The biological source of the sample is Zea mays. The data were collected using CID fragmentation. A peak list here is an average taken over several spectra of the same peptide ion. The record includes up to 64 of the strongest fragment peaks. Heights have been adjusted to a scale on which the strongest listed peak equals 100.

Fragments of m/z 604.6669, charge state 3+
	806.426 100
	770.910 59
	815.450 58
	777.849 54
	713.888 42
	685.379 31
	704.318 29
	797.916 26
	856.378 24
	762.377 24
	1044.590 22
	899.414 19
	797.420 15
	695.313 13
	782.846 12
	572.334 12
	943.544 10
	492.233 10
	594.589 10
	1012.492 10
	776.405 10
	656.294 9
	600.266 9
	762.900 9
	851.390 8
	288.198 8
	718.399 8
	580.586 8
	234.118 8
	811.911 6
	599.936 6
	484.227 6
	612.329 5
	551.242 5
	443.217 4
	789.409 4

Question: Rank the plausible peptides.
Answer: SLANGPEVTKPLLETSR
ID confidence: 0.99

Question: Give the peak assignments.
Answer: y4 at 492.23, y6 +LL at 718.40, y7 +P at 815.45, y8 +K at 943.54, y9 +T at 1044.59, y10(2+) +V at 572.33, y12(2+) +PE at 685.38, y13(2+) +G at 713.89, y14(2+) +N at 770.91, y15(2+) +A at 806.43, b5 at 443.22, y15-17(2+) at 797.92

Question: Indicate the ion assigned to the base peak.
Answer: At m/z 806.426 the ion is y15(2+), which denotes the last 15 residues (ANGPEVTKPLLETSR), charge 2+.

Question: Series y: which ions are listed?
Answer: y4, y6, y7, y8, y9, y10, y12, y13, y14 and y15.

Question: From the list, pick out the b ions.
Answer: b5.

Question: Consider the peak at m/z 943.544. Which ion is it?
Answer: m/z 943.544 is assigned as y8, that is, the last 8 residues (KPLLETSR), charge 1+.